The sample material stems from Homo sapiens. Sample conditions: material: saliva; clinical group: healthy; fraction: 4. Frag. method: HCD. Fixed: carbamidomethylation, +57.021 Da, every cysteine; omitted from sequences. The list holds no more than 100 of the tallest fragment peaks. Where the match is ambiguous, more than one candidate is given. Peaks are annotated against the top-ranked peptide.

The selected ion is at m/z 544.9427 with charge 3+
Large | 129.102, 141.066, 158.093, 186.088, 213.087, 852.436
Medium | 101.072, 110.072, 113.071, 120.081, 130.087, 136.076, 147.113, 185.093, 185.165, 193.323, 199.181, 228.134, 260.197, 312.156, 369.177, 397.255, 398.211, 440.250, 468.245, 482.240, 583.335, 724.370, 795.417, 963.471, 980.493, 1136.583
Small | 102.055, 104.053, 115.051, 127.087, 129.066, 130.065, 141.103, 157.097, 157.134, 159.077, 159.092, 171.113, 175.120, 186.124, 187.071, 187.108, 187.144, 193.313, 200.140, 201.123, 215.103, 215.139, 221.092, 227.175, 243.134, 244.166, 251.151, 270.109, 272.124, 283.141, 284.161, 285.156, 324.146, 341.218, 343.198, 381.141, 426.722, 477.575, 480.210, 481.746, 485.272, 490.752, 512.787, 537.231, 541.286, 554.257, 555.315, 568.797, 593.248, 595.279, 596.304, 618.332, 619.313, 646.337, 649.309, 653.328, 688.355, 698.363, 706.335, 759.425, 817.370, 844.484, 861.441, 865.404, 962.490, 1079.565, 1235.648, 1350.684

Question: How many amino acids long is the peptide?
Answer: Its length is 15 residues.

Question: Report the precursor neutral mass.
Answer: That works out to 1631.806 Da: (m/z − 1.00728) × 3.

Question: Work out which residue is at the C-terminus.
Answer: K = lysine.

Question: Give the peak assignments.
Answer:
  147.11 y1 +K
  260.20 y2 +L
  397.26 y3 +H
  583.34 y4 +W
  698.36 y5 +D
  795.42 y6 +P
  398.21 y6++
  852.44 y7 +G
  426.72 y7++
  980.49 y8 +Q
  490.75 y8++
  1079.57 y9 +V
  1136.58 y10 +G
  568.80 y10++
  1235.65 y11 +V
  618.33 y11++
  1350.68 y12 +D
  724.37 y13++ +P
  186.09 b2 +NA
  283.14 b3 +P
  554.26 b6 +DVG
  653.33 b7 +V
  129.10 y1-H2O
  130.09 y1-NH3
  962.49 y8-H2O
  963.47 y8-NH3
  481.75 y8-H2O++
  482.24 y8-NH3++
  381.14 b4-NH3
  480.21 b5-NH3
  537.23 b6-NH3
  158.09 a2
  157.10 int. VG
  185.09 int. PD-CO
  187.11 int. DV-CO
  200.14 int. VQ-CO
  213.09 int. PD
  215.10 int. DV
  228.13 int. VQ
  251.15 int. HL
  270.11 int. GPD
  272.12 int. DVG
  285.16 int. GVQ
  312.16 int. PDV
  324.15 int. WH
  369.18 int. PDVG
  468.25 int. PDVGV
  596.30 int. PDVGVQ
  649.31 int. PDWHL
  101.07 Imm-Q
  110.07 Imm-H
  159.09 Imm-W

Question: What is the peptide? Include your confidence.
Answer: NAPDVGVQGPDWHLK (confident, 99%)